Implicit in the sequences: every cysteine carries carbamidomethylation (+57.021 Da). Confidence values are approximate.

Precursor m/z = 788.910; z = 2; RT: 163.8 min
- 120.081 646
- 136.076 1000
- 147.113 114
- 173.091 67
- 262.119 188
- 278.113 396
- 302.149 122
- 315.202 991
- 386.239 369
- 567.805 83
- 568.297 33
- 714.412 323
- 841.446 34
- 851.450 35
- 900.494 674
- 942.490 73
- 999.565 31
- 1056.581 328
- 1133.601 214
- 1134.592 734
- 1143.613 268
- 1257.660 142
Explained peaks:
mz,ion
147.113,y1
315.202,y3
386.239,y4
714.412,y7
900.494,y8
999.565,y9
1056.581,y10
1143.613,y11
1257.660,y12
173.091,b2
302.149,b3-H2O
262.119,int(FN)
120.081,imm(F)
Best candidate: ATFNSGVWSQLAPAK (99%)
PTMs: none
Elemental formula: C72H109N19O21
Bonds covered: 10 of 14
Measured neutral mass: 1575.805 Da

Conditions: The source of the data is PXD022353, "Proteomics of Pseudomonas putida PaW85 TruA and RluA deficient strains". In terms of species, the sample is from Pseudomonas putida KT2440. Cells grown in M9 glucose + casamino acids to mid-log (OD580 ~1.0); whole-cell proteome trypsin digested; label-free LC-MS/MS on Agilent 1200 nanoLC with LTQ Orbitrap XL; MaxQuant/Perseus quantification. Proteins were digested with trypsin. Instrument: LTQ Orbitrap XL.